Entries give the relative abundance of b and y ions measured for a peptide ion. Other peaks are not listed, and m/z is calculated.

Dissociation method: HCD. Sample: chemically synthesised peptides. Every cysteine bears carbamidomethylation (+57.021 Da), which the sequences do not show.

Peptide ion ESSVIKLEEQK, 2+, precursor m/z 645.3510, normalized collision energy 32
- 147.11 | 670 "y1",
- 217.08 | 263 "b2",
- 275.17 | 377 "y2",
- 304.11 | 272 "b3",
- 403.18 | 209 "b4",
- 404.21 | 176 "y3",
- 444.26 | 97 "y7++",
- 533.26 | 311 "y4",
- 537.31 | 301 "y9++",
- 580.83 | 345 "y10++",
- 646.34 | 730 "y5",
- 774.44 | 941 "y6",
- 886.49 | 106 "b8",
- 887.52 | 999 "y7",
- 986.59 | 148 "y8",
- 1015.53 | 206 "b9",
- 1073.62 | 152 "y9"

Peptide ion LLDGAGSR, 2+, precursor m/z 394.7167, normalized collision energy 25
- 175.12 | 12 "y1",
- 227.18 | 155 "b2",
- 262.15 | 3 "y2",
- 319.17 | 42 "y3",
- 338.17 | 13 "y7++",
- 342.20 | 31 "b3",
- 390.21 | 24 "y4",
- 399.22 | 2 "b4",
- 447.23 | 226 "y5",
- 470.26 | 2 "b5",
- 562.26 | 999 "y6",
- 675.34 | 178 "y7"

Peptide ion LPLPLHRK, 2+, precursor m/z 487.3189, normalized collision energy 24
- 147.11 | 938 "y1",
- 211.14 | 503 "b2",
- 303.21 | 57 "y2",
- 324.23 | 209 "b3",
- 325.71 | 234 "y5++",
- 382.25 | 217 "y6++",
- 430.78 | 900 "y7++",
- 553.36 | 63 "y4",
- 650.41 | 999 "y5",
- 763.49 | 287 "y6",
- 860.55 | 51 "y7"

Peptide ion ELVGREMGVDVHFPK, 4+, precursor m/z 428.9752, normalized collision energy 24
- 147.11 | 123 "y1",
- 243.13 | 65 "b2",
- 244.17 | 66 "y2",
- 264.65 | 44 "y4++",
- 314.18 | 190 "y5++",
- 371.70 | 52 "y6++",
- 391.23 | 68 "y3",
- 421.23 | 14 "y7++",
- 438.89 | 21 "y11+++",
- 449.74 | 95 "y8++",
- 457.90 | 999 "y12+++",
- 490.92 | 398 "y13+++",
- 515.26 | 19 "y9++",
- 528.29 | 75 "y4",
- 528.62 | 18 "y14+++",
- 627.36 | 43 "y5",
- 686.35 | 17 "y12++",
- 742.39 | 131 "y6"

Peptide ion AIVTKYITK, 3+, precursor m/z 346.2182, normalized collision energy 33
- 147.11 | 999 "y1",
- 185.13 | 350 "b2",
- 248.16 | 974 "y2",
- 284.20 | 31 "b3",
- 326.71 | 79 "y5++",
- 361.24 | 470 "y3",
- 377.23 | 230 "y6++",
- 426.76 | 60 "y7++",
- 513.34 | 42 "b5",
- 524.31 | 855 "y4",
- 652.40 | 474 "y5",
- 753.45 | 619 "y6",
- 852.52 | 31 "y7"